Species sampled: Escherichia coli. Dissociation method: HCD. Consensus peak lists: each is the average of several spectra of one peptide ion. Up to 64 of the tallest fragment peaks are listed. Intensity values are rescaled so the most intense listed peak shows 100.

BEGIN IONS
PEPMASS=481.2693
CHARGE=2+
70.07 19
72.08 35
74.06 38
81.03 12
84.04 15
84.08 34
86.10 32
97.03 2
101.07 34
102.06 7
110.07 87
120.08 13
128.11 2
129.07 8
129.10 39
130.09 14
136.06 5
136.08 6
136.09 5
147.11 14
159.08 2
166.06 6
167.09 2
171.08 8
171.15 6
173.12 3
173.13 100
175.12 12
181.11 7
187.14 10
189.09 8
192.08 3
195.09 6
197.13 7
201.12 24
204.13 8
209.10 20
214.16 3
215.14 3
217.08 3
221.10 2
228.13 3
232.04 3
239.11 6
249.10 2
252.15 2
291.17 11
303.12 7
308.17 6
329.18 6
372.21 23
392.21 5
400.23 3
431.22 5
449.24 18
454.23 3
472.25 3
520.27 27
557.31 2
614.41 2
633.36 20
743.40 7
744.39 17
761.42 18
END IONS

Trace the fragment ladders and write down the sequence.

The precursor's neutral mass is 960.524 Da, given m/z 481.2693 and charge 2+.

y ions: C-terminus first, starting mass water plus a proton (19.018):
y1 147.11: +128.09 = K
y2 204.13: +57.02 = G
y3 291.17: +87.04 = S
y4 392.21: +101.04 = T
y5 449.24: +57.03 = G
y6 520.27: +71.03 = A
y7 633.36: +113.09 = L/I
y8 761.42: +128.06 = Q
The last y ion falls 200.11 short of MH+, which corresponds to a mass that would fit L/I + S, or T + V

b series, read from the N-terminus, starting from a proton (1.007):
b2 201.12: +200.11 = a mass that would fit L/I + S, or T + V
b3 329.18: +128.06 = Q

So far the sequence reads (200.11 Da)QLAGTSGK, with masses in place of the unread parts. L = Leu or Ile.

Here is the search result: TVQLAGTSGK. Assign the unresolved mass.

200.11: TV, 200.116 by calculation
Whole peptide: calculated 960.524 Da, measured 960.524.

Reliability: near certain, 99%
Peak annotations:
* 72.08 = imm(V)
* 74.06 = a1
* 84.04 = imm(Q-17)
* 84.08 = imm(K-17)
* 86.10 = imm(L/I)
* 101.07 = imm(Q)
* 129.07 = int(AG)
* 129.10 = y1-18
* 130.09 = y1-17
* 147.11 = y1
* 159.08 = int(GT)
* 171.08 = int(TS-18)
* 173.13 = a2
* 189.09 = int(TS)
* 201.12 = b2
* 204.13 = y2
* 228.13 = int(VQ)
* 291.17 = y3
* 329.18 = b3
* 372.21 = y8-18^2+
* 392.21 = y4
* 431.22 = y5-18
* 449.24 = y5
* 520.27 = y6
* 633.36 = y7
* 743.40 = y8-18
* 744.39 = y8-17
* 761.42 = y8